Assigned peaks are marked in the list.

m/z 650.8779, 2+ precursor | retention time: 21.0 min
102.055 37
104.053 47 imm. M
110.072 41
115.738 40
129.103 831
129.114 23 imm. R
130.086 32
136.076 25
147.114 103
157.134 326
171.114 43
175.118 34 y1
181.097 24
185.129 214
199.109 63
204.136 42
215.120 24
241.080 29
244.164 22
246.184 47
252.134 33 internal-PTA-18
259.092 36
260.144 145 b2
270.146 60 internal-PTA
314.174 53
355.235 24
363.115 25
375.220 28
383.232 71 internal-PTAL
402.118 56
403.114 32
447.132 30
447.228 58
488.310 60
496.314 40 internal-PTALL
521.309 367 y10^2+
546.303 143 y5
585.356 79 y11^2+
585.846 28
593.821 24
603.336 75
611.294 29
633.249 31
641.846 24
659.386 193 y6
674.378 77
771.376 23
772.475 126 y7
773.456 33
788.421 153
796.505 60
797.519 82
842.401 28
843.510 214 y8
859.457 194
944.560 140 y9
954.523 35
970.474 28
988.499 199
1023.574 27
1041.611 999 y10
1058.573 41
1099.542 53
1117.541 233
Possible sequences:
* MKPTALLVNTGR: 0.99
Modified residues: none
Calculated monoisotopic mass: 1299.7333 Da
Precursor error: +6.1 ppm
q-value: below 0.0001
From protein: D-glycerate dehydrogenase (C3Y92_17190, A0A4P6HNP9)
Measured neutral mass: 1299.741 Da

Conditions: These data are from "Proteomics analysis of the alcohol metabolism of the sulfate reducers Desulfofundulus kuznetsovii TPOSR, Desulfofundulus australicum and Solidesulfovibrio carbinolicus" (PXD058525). Protease used: trypsin. MS/MS on Orbitrap Exploris 480, fragmentation by HCD.